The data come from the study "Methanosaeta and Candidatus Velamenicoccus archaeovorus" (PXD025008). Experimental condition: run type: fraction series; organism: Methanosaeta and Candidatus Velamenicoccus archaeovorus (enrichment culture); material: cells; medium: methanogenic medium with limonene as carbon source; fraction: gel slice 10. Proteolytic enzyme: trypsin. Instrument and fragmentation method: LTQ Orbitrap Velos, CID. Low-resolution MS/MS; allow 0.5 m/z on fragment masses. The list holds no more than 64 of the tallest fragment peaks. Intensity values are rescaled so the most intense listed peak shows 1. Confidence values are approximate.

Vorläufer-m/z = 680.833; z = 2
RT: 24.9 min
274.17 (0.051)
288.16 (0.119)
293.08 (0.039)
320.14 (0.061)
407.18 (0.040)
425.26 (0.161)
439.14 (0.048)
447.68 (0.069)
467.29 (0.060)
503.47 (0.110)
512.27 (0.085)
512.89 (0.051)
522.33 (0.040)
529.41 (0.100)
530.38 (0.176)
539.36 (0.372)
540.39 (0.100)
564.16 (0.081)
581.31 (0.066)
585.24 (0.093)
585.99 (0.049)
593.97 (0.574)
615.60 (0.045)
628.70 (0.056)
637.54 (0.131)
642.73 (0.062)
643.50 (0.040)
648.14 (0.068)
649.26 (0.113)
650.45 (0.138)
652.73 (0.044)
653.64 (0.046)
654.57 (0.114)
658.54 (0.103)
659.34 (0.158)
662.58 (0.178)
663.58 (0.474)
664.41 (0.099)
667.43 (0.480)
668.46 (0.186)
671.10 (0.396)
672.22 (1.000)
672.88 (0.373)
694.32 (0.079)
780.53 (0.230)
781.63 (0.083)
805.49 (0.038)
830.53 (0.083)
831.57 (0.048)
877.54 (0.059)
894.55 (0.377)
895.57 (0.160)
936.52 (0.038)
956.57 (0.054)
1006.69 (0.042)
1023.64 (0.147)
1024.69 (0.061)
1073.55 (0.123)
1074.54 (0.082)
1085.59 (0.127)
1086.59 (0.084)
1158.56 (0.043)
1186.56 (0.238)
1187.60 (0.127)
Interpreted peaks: 288.16: y2 +IR; 425.26: y3 +H; 539.36: y4 +N; 667.43: y5 +Q; 780.53: y6 +L; 894.55: y7 +N; 1023.64: y8 +E; 512.27: y8^2; 637.54: y10^2 +SY; 467.29: b4; 581.31: b5 +N; 694.32: b6 +L; 936.52: b8 +QN; 1073.55: b9 +H; 522.33: y4-17; 650.45: y5-17; 877.54: y7-17; 503.47: y8-18^2; 320.14: b3-18; 564.16: b5-17; 805.49: b7-17; 439.14: a4; 1158.56: a10; 593.97: y9^2 or b10^2; 1186.56: b10 or y9; 672.22: parent-18^2; 540.39: y4 isotope; 668.46: y5 isotope; 781.63: y6 isotope; 895.57: y7 isotope; 1024.69: y8 isotope; 1074.54: b9 isotope
Putative peptide: SSYENLQNHIR (99%)
Modified residues: none
Molecular formula: C57H89N19O20
Explained intensity: 61%
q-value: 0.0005
Order not fixed by the main ion series: S2-Y3, I10-R11